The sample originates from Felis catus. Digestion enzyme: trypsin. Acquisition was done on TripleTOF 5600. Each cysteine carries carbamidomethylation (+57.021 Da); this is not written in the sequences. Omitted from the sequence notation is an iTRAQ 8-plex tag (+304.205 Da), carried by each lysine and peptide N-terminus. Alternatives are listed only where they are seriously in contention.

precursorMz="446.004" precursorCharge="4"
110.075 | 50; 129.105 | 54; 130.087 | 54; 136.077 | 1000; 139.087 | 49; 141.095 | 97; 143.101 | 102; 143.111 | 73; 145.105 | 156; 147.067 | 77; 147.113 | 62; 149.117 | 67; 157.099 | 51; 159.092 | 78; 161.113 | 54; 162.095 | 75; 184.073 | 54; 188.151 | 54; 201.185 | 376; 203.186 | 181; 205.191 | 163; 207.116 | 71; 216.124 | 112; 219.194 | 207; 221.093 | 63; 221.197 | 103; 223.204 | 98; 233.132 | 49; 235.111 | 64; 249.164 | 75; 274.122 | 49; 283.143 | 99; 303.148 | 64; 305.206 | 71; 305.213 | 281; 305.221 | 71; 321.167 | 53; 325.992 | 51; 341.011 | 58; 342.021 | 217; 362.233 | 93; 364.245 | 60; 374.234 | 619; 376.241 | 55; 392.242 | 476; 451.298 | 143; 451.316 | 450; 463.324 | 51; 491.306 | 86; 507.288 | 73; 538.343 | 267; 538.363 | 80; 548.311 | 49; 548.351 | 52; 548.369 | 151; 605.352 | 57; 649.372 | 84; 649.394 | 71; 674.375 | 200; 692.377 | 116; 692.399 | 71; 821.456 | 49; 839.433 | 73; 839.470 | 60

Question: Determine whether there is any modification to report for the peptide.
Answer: No.

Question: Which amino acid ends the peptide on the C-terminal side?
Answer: K, that is, lysine.

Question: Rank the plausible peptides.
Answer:
1) SVGGSFYLQSK: very high, 99%

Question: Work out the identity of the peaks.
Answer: 451.316 y1 | 538.343 y2 | 392.242 b1 | 491.306 b2 | 605.352 b4 | 692.377 b5 | 839.470 b6 | 649.372 y3-NH3 | 674.375 b5-H2O | 821.456 b6-H2O | 364.245 a1 | 463.324 a2 | 136.077 imm Y | 305.213 tag ion

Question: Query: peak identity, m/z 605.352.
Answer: The identity of the m/z 605.352 peak is b4: the first 4 residues (SVGG), charge 1+.

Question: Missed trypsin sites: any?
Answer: No site was missed.

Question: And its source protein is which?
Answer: Presequence translocase associated motor 16 (PAM16, A0ABI7WI40), residues 99 to 109.

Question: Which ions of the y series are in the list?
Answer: y1 and y2.